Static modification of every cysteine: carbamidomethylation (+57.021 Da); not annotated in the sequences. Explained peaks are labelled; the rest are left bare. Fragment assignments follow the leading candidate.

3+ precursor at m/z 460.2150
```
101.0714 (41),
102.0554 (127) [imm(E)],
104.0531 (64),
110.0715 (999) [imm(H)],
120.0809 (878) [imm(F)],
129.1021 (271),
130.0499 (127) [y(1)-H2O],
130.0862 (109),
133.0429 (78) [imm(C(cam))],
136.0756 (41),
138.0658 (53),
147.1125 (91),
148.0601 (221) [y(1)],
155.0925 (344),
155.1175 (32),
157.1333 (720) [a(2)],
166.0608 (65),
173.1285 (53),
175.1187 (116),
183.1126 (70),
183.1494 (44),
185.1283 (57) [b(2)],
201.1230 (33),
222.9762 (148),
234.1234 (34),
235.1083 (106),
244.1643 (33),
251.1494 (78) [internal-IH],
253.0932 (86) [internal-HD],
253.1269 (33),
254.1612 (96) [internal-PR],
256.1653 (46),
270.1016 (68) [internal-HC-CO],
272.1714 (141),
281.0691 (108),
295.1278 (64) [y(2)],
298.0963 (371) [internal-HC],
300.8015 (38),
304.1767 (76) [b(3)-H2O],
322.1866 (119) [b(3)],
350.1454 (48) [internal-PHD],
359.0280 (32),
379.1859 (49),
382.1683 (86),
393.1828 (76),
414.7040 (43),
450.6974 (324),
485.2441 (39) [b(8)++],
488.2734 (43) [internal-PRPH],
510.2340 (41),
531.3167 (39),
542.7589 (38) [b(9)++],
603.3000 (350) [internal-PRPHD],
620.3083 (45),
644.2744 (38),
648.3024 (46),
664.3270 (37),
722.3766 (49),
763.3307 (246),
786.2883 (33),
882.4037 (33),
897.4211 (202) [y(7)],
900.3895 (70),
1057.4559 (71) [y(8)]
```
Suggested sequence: AIHCPRPHDFE
Chance of being right: 99%
Could also be: -
Modifications: only the fixed ones | Calculated monoisotopic mass: 1377.6248 Da | Precursor error: -1.2 ppm | Taxon: Homo sapiens | Observed mass: 1377.623 Da | Cleavage: one end was not made by the enzyme | Order not shown by the fragments: A1-I2, P5-H8

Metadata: Species: Homo sapiens. The study surveys proteins other than human chorionic gonadotrophin in commercial hCG pharmaceutical formulations. Several batches of urine-derived products and one recombinant product were digested and analysed by shotgun proteomics to identify contaminating urinary proteins. Proteolysis: trypsin. Which instrument and fragmentation? Q Exactive and HCD.